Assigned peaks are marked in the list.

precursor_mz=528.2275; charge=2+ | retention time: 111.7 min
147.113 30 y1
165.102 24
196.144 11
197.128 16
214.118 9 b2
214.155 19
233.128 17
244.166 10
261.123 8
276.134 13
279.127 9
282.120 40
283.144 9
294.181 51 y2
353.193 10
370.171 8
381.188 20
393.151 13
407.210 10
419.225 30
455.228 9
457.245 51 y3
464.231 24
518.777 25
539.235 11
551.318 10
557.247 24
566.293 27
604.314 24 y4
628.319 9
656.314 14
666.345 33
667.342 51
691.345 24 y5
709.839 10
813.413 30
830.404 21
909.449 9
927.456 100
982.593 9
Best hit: VNC(triox)SFYFK (good, 90%)
Elemental formula: C48H66N10O15S
Monoisotopic mass: 1054.4430 Da
Intensity explained: 22%
Cleavages seen: 6 of 7
Residues the ladder does not order: V1-N2

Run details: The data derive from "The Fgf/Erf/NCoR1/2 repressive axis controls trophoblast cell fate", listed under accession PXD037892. The analysed material came from Mus musculus. Recorded for this sample: strain: TSGFP trophoblast stem cell line; material: trophoblast stem cells; genotype: Tbl1x-3xFlag overexpression; treatment: PD0325901; dose: 3 µM; extract: anti-FLAG co-immunoprecipitation of nuclear extract, on-bead digest; method: Orbitrap Fusion Lumos. The protease here was trypsin. Peptides were fragmented with HCD.